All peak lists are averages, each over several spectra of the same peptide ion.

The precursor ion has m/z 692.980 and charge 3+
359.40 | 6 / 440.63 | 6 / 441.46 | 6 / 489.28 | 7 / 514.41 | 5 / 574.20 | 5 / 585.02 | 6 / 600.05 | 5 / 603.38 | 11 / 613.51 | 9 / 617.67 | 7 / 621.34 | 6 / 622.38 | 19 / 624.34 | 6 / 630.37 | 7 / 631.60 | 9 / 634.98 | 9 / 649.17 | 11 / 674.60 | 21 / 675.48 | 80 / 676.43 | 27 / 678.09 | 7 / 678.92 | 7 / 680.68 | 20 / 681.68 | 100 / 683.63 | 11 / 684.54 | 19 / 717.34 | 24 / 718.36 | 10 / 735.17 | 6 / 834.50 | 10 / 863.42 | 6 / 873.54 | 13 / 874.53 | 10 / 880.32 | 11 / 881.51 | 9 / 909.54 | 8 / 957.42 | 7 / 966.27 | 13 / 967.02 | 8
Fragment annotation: y4 at 489.28, y5 at 603.38, y6 at 717.34, y6 2+ at 359.40, y7 at 880.32, y8 2+ at 514.41, y10 2+ at 622.38, b7 at 834.50, b11 2+ at 680.68, b16 2+ at 966.27, y7-NH3 at 863.42, y10-H2O 2+ at 613.51, y6 M+1 at 718.36
Candidate: DKFSNLETDFYNNNNNK
Assignment confidence: 90%
PTMs: none; Molecular formula: C89H129N25O33; Calculated mass: 2075.9185 Da; Backbone bonds with an ion: 7 of 16

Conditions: The origin of the sample is Plasmodium falciparum. Acquired with CID fragmentation. Fragment m/z values are accurate only to about 0.5.